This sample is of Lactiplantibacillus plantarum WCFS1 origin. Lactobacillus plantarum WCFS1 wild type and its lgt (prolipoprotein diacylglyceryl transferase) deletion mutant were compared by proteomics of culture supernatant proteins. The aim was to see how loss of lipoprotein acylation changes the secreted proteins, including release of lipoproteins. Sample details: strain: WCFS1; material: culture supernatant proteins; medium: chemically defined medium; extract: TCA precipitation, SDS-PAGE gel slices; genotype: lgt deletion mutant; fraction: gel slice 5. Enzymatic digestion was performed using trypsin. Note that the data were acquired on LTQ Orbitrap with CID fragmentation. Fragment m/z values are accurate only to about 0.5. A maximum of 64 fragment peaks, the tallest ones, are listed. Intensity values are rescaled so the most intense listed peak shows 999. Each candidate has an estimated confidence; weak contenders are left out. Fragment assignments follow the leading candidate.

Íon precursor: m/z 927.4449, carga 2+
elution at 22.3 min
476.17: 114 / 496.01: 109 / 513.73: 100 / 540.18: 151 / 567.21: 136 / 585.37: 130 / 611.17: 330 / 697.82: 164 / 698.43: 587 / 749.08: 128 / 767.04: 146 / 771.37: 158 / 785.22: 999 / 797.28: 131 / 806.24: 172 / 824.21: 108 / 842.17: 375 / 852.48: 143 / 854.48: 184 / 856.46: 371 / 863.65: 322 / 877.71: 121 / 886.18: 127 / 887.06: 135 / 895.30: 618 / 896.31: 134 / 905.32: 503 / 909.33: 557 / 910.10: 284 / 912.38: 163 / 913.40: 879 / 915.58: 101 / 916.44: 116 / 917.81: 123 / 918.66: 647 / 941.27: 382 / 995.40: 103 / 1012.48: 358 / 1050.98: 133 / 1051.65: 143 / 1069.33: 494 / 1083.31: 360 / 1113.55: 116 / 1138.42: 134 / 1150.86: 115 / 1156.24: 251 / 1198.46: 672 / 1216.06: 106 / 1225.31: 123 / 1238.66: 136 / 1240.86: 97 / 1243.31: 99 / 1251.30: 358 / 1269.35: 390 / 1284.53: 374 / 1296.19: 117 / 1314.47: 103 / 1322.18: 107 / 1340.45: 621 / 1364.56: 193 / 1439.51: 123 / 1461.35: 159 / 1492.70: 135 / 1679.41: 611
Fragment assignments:
y4+ 540.18
y5+ 611.17
y6+ 698.43
y7+ 785.22
y8+ 913.40
y9+ 1012.48
y10+ 1083.31
y11+ 1198.46
y12+ 1269.35
y13+ 1340.45
y14+ 1439.51
y16++ 806.24
b6+ 585.37
b8+ 771.37
b9+ 842.17
b10+ 941.27
b11+ 1069.33
b12+ 1156.24
b13+ 1243.31
b14+ 1314.47
b15+ 1461.35
b17+ 1679.41
b5-H2O+ 496.01
b6-H2O+ 567.21
b9-H2O+ 824.21
b12-H2O+ 1138.42
b13-H2O+ 1225.31
precursor-H2O++ 918.66
Candidate: IETAVAADAVQSSAM[Oxidation]M[Oxidation]AR
Conf.: 99%
Also possible: nothing close
Modifications: oxidation on M15 and oxidation on M16
Calculated mass: 1852.8659 Da
Mass error: +5.0 ppm
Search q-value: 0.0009
Protein: Cell wall hydrolase/muramidase (acm2, F9URD9)
Position in protein: 219-236
Measured neutral mass: 1852.875 Da
Order not shown by the fragments: I1-E2, T3-A4, M16-A17